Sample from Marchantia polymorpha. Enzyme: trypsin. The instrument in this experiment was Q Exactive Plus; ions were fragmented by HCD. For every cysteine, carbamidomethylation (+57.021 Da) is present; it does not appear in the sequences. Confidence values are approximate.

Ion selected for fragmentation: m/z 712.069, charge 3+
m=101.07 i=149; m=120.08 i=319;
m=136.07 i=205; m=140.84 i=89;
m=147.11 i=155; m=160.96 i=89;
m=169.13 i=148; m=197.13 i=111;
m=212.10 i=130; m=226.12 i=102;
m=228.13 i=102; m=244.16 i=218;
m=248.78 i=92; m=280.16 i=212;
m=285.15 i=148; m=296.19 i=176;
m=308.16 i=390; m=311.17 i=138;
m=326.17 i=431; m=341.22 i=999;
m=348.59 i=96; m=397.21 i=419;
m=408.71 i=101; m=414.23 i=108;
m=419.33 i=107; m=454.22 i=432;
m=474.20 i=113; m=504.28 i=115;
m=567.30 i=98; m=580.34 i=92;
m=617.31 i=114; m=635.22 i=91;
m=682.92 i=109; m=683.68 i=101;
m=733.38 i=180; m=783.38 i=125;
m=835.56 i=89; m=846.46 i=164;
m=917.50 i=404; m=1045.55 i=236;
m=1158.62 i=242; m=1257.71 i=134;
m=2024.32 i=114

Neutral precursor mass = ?
It comes to 2133.185 Da, via (m/z − 1.00728) × 3.

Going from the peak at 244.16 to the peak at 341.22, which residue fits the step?
For a gap of 97.06, the match is proline (P), with residue mass 97.05.

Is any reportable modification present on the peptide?
Yes. The peptide carries the following: cyclisation to pyroglutamate on the N-terminus.

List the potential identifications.
[Gln->pyro-Glu]-QTLAGLNPVVIQALTQYPPK
Match confidence: 99%

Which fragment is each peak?
101.07 imm Q; 136.07 imm Y; 147.11 y1; 169.13 int. PV-CO; 197.13 int. PV; 212.10 int. NP; 228.13 int. LN; 244.16 y2; 285.15 int. GLN; 296.19 int. PVV; 308.16 b3-H2O; 311.17 int. NPV; 326.17 b3; 341.22 y3; 397.21 b4; 414.23 int. QALT; 454.22 b5; 504.28 y4; 567.30 b6; 733.38 y6; 846.46 y7; 917.50 y8; 1045.55 y9; 1158.62 y10; 1257.71 y11

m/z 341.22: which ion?
The annotation at m/z 341.22 is y3, which stands for the last 3 residues (PPK), charge 1+.

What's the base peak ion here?
That peak, m/z 341.22, is y3: the last 3 residues (PPK), charge 1+.

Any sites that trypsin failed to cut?
No, none.